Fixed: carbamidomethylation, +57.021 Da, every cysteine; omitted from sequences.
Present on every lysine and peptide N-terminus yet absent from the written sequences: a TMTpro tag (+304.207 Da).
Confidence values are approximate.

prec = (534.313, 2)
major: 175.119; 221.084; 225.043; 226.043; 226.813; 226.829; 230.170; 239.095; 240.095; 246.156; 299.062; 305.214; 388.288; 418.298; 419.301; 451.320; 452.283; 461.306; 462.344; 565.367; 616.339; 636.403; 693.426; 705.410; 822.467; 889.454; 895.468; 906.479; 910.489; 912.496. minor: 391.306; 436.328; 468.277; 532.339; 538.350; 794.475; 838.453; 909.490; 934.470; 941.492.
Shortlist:
  FLAGEAR [99%]
Mods: only the fixed ones
Formula: C42[13C]7H79N11[15N]2O13
Calculated mass: 1066.6096 Da
Intensity explained: 26%
Cleavages seen: 6 of 6
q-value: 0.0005
Stretches of unproven order: none
Assignments: 175.119 = y1, 246.156 = y2, 616.339 = y6, 452.283 = b1, 565.367 = b2, 636.403 = b3, 693.426 = b4, 822.467 = b5, 794.475 = a5, 305.214 = intact tag

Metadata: Proteins were subjected to digestion with trypsin. The instrument was Orbitrap Fusion Lumos.